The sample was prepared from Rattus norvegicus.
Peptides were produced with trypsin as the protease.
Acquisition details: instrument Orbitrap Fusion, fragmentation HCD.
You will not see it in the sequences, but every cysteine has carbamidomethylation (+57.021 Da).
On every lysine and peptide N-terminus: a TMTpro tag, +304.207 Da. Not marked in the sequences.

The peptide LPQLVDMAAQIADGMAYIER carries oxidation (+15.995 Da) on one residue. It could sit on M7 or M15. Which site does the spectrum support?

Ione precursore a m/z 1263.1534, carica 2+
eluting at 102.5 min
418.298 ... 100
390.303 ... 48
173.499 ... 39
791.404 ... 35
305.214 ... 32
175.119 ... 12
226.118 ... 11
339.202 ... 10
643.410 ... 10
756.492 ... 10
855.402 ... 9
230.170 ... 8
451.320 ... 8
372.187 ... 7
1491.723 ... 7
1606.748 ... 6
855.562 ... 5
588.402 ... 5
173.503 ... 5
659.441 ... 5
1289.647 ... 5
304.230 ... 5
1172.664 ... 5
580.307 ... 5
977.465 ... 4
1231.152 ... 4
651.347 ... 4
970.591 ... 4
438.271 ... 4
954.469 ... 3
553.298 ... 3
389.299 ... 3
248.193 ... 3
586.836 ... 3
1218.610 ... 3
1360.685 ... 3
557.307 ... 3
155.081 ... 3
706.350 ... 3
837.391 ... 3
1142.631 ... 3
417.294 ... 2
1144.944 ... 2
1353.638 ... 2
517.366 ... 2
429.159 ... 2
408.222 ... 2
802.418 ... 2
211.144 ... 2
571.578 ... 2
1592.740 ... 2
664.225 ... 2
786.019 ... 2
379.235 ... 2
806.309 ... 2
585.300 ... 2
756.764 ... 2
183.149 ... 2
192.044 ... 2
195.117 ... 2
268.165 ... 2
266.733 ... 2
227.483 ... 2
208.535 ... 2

Assigned site M15: LPQLVDMAAQIADGM(+15.99)AYIER. It is M15, and not M7, that fits y7 at 855.402, b8 at 1172.664 and y12 at 1353.638.

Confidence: almost certain
Fragment ions:
- y1 +R, 175.119
- y4 +YIE, 580.307
- y5 +A, 651.347
- y7 +GM(+15.99), 855.402
- y12, 1353.638
- b1 +L, 418.298
- b3 +PQ, 643.410
- b4 +L, 756.492
- b5 +V, 855.562
- b6 +D, 970.591
- b8 +MA, 1172.664
- y7-CH4SO, 791.404
- y7-H2O, 837.391
- y9-CH4SO, 977.465
- y11-CH4SO, 1218.610
- y12-CH4SO, 1289.647
- y13-CH4SO, 1360.685
- y14-CH4SO, 1491.723
- y15-CH4SO, 1606.748
- a1, 390.303
- p-CH4SO++, 1231.152
- int PQ, 226.118
- int PQL, 339.202
- int PQLV, 438.271
- int PQLVD, 553.298
- tag ion, 305.214